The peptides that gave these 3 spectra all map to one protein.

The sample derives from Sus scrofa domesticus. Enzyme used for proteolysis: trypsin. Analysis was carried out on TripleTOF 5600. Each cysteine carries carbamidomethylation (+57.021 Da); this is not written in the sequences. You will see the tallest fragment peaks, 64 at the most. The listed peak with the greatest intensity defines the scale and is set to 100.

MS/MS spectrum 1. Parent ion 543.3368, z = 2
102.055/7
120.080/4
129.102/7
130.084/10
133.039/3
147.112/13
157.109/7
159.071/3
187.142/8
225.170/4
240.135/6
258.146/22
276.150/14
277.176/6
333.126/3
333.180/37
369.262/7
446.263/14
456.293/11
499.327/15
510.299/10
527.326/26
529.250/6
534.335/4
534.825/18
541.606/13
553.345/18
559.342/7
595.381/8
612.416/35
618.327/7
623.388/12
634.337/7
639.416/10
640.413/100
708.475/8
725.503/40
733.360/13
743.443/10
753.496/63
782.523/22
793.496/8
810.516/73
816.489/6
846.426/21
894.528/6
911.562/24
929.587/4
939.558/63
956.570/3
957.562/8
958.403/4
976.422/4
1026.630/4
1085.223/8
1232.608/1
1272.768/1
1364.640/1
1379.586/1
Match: RLVSALLGEK
Confidence: near certain
Matched peaks: b6 640.413 | b8 810.516 | b9 939.558 | b7 753.496 | a7 725.503 | y3 333.180 | a6 612.416 | b5 527.326 | y9-18 911.562 | y2-18 258.146 | a8 782.523 | precursor-17^2 534.825 | y4 446.263 | y1 147.112 | b6-17 623.388 | b4 456.293 | b5-17 510.299 | y1-17 130.084 | b8-17 793.496 | imm(E) 102.055 | y1-18 129.102 | b3 369.262 | y5 559.342 | y8 816.489 | precursor-18^2 534.335

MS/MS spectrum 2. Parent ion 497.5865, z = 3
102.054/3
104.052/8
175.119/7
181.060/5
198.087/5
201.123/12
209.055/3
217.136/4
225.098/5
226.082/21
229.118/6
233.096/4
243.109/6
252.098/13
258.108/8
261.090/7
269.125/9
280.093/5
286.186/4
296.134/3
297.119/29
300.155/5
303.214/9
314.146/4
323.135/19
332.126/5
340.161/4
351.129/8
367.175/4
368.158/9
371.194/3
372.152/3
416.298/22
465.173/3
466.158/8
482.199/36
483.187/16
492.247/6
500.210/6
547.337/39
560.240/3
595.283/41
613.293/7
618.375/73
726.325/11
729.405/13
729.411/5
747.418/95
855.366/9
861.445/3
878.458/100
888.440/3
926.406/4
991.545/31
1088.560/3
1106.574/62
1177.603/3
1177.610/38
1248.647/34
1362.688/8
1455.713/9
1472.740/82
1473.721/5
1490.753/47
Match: QNAADIMEAMLKR
Confidence: near certain
Matched peaks: y7 878.458 | y6 747.418 | y5 618.375 | y9 1106.574 | precursor 1490.753 | b6-18 595.283 | y4 547.337 | y10 1177.610 | b5-18 482.199 | y11 1248.647 | y8 991.545 | b3-17 297.119 | y3 416.298 | b2-17 226.082 | b5-17 483.187 | y6-18 729.405 | internal-DI-28 201.123 | b7-18 726.325 | y2 303.214 | b8-18 855.366 | b4-17 368.158 | internal-AAD 258.108 | imm(M) 104.052 | y12 1362.688 | y1 175.119 | b6 613.293 | internal-ME 261.090 | internal-DI 229.118 | b5 500.210 | b2 243.109 | internal-ADI 300.155 | b2-18 225.098 | internal-MEA 332.126 | b9-18 926.406 | b4-18 367.175 | internal-ME-28 233.096 | y2-17 286.186 | b3 314.146 | y9-18 1088.560 | imm(E) 102.054 | b3-18 296.134 | internal-NAAD 372.152 | internal-AADI 371.194

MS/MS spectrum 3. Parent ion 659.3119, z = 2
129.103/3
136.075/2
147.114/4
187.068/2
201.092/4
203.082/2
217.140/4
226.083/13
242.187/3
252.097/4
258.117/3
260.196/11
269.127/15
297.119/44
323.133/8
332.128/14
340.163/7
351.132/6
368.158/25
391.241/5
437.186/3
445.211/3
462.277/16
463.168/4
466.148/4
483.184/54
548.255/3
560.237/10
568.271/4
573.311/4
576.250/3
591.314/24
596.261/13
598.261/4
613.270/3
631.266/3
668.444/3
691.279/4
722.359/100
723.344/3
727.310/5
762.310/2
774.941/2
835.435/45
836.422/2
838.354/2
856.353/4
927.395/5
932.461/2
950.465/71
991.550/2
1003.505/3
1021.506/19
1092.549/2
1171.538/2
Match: [-17.0265]-QNAADIMEAMLK
Confidence: near certain
Matched peaks: y6 722.359 | y8 950.465 | b5 483.184 | y7 835.435 | b3 297.119 | b4 368.158 | y5 591.314 | y9 1021.506 | y4 462.277 | a3 269.127 | internal-MEA 332.128 | b6 596.261 | b2 226.083 | y2 260.196 | a4 340.163 | b4-17 351.132 | y3 391.241 | b9 927.395 | b7 727.310 | a6 568.271 | b8 856.353 | b5-17 466.148 | y1 147.114 | internal-MEAM 463.168 | y5-18 573.311 | y1-18 129.103 | y2-18 242.187 | internal-IMEA 445.211 | y9-18 1003.505 | b8-18 838.354 | y8-18 932.461 | y10 1092.549

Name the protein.
A-kinase anchoring protein 4 (AKAP4, A0A286ZWH7).

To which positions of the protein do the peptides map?
QNAADIMEAMLK (423-434), QNAADIMEAMLKR (423-435), RLVSALLGEK (435-444).

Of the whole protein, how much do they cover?
Residue count: 22 covered of 863 total (3%).